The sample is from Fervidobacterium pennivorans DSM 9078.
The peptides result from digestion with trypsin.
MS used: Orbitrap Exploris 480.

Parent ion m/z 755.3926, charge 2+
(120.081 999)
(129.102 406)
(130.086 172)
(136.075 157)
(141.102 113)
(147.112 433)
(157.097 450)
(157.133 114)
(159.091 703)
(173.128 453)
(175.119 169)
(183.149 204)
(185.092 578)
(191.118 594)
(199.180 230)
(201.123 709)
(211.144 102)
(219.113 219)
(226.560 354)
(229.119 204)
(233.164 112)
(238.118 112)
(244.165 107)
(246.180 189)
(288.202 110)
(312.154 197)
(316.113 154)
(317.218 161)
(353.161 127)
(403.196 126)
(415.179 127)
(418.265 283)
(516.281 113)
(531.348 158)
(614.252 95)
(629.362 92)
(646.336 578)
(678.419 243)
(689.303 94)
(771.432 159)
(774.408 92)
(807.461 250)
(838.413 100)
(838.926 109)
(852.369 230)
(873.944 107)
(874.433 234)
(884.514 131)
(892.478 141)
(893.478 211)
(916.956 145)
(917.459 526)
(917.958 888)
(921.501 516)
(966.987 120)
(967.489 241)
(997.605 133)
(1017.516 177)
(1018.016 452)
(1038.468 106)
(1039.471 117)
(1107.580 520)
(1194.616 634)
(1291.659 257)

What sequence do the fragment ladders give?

Precursor neutral mass is 1508.771 Da (m/z 755.3926, charge state 2+).

y series | from C-terminus | start H2O + H+ (19.018):
y1 147.112: +128.094 = K
y2 246.180: +99.068 = V
y3 317.218: +71.038 = A
y4 418.265: +101.047 = T
y5 531.348: +113.083 = L/I
y6 678.419: +147.071 = F
y7 807.461: +129.042 = E
y8 921.501: +114.040 = N
y9 1107.580: +186.079 = W
y10 1194.616: +87.036 = S
y11 1291.659: +97.043 = P
Last y ion to MH+: 218.12 = a mass that would fit A + F

b ladder, starting at 1.007 for a proton, read from the N-terminus:
b2 219.113: +218.106 = a mass that would fit A + F
b4 403.196: +184.083 = a mass that would fit P + S

These singly charged ions give only part of the sequence: <gap 218.106>PSWNEFLTAVK. Leu and Ile weigh the same, so both are written L.

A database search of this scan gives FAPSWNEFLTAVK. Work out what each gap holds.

218.106 Da is FA, whose residues add up to 218.106.
The peptide's calculated mass is 1508.766 Da.

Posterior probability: 0.99
Peak assignments: y1 = 147.112; y2 = 246.180; y3 = 317.218; y4 = 418.265; y5 = 531.348; y6 = 678.419; y7 = 807.461; y8 = 921.501; y9 = 1107.580; y10 = 1194.616; y11 = 1291.659; y11²⁺ = 646.336; b2 = 219.113; b4 = 403.196; y1-H2O = 129.102; y1-NH3 = 130.086; a2 = 191.118; int(PS-CO) = 157.097; int(PS) = 185.092; int(PSWNE) = 614.252; imm F = 120.081; imm W = 159.091